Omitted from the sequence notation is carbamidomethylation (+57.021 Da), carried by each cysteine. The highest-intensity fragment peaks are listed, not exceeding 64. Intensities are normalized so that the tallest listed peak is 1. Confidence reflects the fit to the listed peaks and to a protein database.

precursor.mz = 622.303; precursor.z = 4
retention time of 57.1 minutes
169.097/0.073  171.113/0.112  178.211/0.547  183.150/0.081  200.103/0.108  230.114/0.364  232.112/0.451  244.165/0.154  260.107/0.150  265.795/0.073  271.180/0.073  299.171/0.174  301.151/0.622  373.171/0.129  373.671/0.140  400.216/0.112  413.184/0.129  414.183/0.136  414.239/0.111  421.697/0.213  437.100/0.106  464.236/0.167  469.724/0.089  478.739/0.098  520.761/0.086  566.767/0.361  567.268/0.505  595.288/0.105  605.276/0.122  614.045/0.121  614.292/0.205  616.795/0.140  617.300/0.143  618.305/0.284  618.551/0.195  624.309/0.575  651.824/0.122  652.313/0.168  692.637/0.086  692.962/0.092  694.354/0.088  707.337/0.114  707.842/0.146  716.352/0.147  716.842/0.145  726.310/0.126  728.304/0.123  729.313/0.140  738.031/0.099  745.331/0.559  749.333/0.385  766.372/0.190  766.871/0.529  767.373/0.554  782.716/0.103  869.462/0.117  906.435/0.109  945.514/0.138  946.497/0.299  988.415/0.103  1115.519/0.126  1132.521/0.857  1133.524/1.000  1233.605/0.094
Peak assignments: 232.112 is a2; 260.107 is b2; 299.171 is internal QAV; 301.151 is internal TQA; 373.171 is b6^2+; 413.184 is b7-NH3^2+; 414.239 is internal LTQA; 421.697 is b7^2+; 469.724 is b8-NH3^2+; 566.767 is y8^2+; 567.268 is y8^2+ isotope; 651.824 is y10^2+; 707.337 is y11-NH3^2+; 707.842 is y11-NH3^2+ isotope; 728.304 is b6-NH3; 745.331 is b6; 766.372 is y12^2+; 906.435 is y6; 1132.521 is y8; 1133.524 is y8 isotope
Best match: CVQKDNPLTQAVPECQRWEK, 90%
PTMs: only the fixed ones
Elemental formula: C105H168N32O34S2
Calculated monoisotopic mass: 2485.1842 Da
Neutral mass: 2485.183 Da

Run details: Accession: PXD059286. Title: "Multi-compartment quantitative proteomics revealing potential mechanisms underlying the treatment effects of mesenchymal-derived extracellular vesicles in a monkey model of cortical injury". Species sampled: Macaca mulatta. Recorded for this sample: material: depleted plasma; health: cortical injury of primary motor cortex; time: 14 days after injury (before second infusion). The proteins underwent trypsin digestion. MS/MS on Orbitrap Fusion Lumos, fragmentation by HCD.